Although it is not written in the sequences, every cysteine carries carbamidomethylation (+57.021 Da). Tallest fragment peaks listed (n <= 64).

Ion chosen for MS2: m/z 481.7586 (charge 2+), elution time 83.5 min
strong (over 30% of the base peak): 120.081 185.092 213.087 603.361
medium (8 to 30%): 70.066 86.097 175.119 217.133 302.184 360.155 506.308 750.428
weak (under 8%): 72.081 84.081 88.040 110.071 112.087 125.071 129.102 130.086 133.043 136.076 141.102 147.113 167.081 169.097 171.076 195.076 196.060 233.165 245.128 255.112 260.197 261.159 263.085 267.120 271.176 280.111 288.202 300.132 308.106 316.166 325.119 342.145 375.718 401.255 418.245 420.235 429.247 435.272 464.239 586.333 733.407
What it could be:
  DPFPAFLR | near certain
Mods: none | Precursor error: +0.5 ppm | Matched intensity: 88% | Protein match: Flagella associated protein (GL50803_0041512, A0A644FDU4) | Organism: Giardia intestinalis | Neutral mass: 961.503 Da | Order not fixed by the main ion series: D1-P2
Annotated peaks: 70.066 [imm P], 86.097 [imm L/I], 88.040 [a1+], 112.087 [imm R-NH3], 120.081 [imm F], 141.102 [PA-CO internal], 169.097 [PA internal], 175.119 [y1+], 185.092 [a2+], 195.076 [b2-H2O+], 213.087 [b2+], 217.133 [PF-CO internal], 233.165 [FL-CO internal], 245.128 [PF internal], 261.159 [FL internal], 271.176 [y2-NH3+], 288.202 [y2+], 302.184 [y5++], 316.166 [FPA internal], 342.145 [b3-H2O+], 360.155 [b3+], 375.718 [y6++], 418.245 [y3-NH3+], 429.247 [PAFL internal], 435.272 [y3+], 506.308 [y4+], 586.333 [y5-NH3+], 603.361 [y5+], 733.407 [y6-NH3+], 750.428 [y6+]

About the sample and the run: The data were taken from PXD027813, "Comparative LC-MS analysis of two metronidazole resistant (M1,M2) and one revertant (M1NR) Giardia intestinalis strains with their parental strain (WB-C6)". Source species: Giardia lamblia ATCC 50803. Recorded for this sample: material: trophozoite cells; medium: TYI-S-33; strain: WB-C6; genotype: parental, metronidazole sensitive. Cleaved with trypsin. Precursors were fragmented using HCD; instrument: Q Exactive Plus.